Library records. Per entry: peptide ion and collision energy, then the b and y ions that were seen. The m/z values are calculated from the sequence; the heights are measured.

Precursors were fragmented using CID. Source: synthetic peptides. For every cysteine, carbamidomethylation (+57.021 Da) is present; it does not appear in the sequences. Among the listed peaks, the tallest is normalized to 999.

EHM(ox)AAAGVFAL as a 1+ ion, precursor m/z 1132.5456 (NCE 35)
  783.345, 999 <b8>
  1001.451, 979 <b10>
  930.414, 679 <b9>
  719.409, 420 <y8>
  866.444, 380 <y9>
  627.255, 190 <b6>
  684.277, 130 <b7>
  556.218, 90 <b5>
  648.372, 50 <y7>
  485.181, 40 <b4>
  1003.503, 30 <y10>
  414.144, 20 <b3>
  577.334, 20 <y6>

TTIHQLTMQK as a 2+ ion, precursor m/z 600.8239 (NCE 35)
  443.234, 999 <y7^2>
  885.461, 864 <y7>
  748.402, 702 <y6>
  499.776, 648 <y8^2>
  507.260, 513 <y4>
  1054.535, 405 <b9>
  453.246, 378 <b4>
  620.344, 324 <y5>
  694.388, 324 <b6>
  795.436, 270 <b7>
  406.212, 243 <y3>
  581.304, 243 <b5>
  926.476, 189 <b8>
  998.545, 189 <y8>
  550.300, 135 <y9^2>
  275.171, 108 <y2>
  310.675, 54 <y5^2>
  527.771, 54 <b9^2>
  316.187, 27 <b3>
  374.705, 27 <y6^2>
  398.222, 27 <b7^2>
  463.742, 27 <b8^2>

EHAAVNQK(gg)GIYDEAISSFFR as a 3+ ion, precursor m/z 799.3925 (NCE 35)
  643.320, 999 <y5>
  756.404, 669 <y6>
  1234.574, 430 <y10>
  877.429, 410 <b15^2>
  556.288, 370 <y4>
  1071.510, 350 <y9>
  827.441, 340 <y7>
  956.484, 300 <y8>
  1030.016, 290 <y17^2>
  944.963, 250 <y15^2>
  994.497, 230 <y16^2>
  508.251, 200 <b5>
  1065.534, 200 <y18^2>
  581.802, 160 <b10^2>
  750.353, 160 <b7>
  820.887, 160 <b14^2>
  663.333, 150 <b11^2>
  469.256, 140 <y3>
  785.368, 130 <b13^2>
  1404.679, 120 <y12>
  823.912, 110 <y13^2>
  920.945, 110 <b16^2>
  702.843, 100 <y12^2>
  622.294, 90 <b6>
  720.847, 90 <b12^2>
  1111.529, 90 <b19^2>
  338.146, 80 <b3>
  267.109, 70 <b2>
  674.333, 70 <y11^2>
  964.461, 70 <b17^2>
  322.187, 60 <y2>
  409.183, 60 <b4>
  992.491, 60 <b8>
  1134.064, 60 <y19^2>
  478.745, 50 <y8^2>
  887.942, 50 <y14^2>
  1037.995, 50 <b18^2>
  536.259, 40 <y9^2>
  1162.596, 40 <b10>
  414.224, 30 <y7^2>
  496.749, 30 <b8^2>
  525.260, 30 <b9^2>
  617.791, 30 <y10^2>
  1049.512, 30 <b9>
  1347.658, 30 <y11>
  278.648, 20 <y4^2>